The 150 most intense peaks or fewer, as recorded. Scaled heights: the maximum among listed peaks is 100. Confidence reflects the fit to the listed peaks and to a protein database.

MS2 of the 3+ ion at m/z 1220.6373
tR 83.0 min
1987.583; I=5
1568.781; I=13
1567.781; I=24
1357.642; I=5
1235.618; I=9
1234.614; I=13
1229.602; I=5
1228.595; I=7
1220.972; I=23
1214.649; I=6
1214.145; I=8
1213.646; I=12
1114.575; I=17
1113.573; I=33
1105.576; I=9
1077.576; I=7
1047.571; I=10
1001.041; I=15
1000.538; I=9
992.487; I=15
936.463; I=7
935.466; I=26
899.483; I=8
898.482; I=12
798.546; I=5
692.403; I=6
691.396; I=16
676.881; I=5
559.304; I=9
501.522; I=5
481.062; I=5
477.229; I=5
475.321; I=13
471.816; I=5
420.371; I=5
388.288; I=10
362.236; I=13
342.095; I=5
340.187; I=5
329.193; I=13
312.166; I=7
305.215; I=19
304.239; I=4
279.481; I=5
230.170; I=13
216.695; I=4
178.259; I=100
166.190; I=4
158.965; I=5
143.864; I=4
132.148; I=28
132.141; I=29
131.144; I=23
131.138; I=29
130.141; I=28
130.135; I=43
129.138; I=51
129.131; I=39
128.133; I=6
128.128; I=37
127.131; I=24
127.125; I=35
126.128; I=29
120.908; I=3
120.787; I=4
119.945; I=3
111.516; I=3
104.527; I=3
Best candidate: [TMTpro]-GLTDEDGLEPTIDK[TMTpro]PLEDSQPLEMVGPR (0.99)
Chemical formula: C146[13C]14H261N35[15N]4O55S
Precursor mass error: +0.1 ppm
Cleavages seen: 15 of 27
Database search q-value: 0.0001
Protein's organism: Mus musculus
Precursor neutral mass: 3658.890 Da
Fragment annotation:
ion	m/z
tag reporter	129.138
tag reporter	130.135
tag reporter	129.131
tag reporter	128.128
tag reporter	127.125
y10	1113.573
tag reporter	132.141
tag reporter	131.138
tag reporter	126.128
tag reporter	132.148
tag reporter	130.141
b6	935.466
y14	1567.781
tag reporter	127.131
tag reporter	131.144
intact tag	305.215
y10 isotope	1114.575
b4	691.396
b7	992.487
y15(2+) isotope	1001.041
b1	362.236
y3	329.193
y14 isotope	1568.781
b2	475.321
b9	1234.614
y19(2+)	1213.646
y8	898.482
y5	559.304
b9 isotope	1235.618
y15(2+)	1000.538
b8	1105.576
y19(2+) isotope	1214.145
y8 isotope	899.483
a8	1077.576
y11	1228.595
b6 isotope	936.463
y3-17	312.166
b4 isotope	692.403
y19(2+) 2nd isotope	1214.649
tag reporter	128.133
LEP internal	340.187
y12	1357.642
y11 isotope	1229.602

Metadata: The material is from Mus musculus. The sample: material: heart. Digestion: trypsin. Instrument: Orbitrap Fusion Lumos; fragmentation: HCD.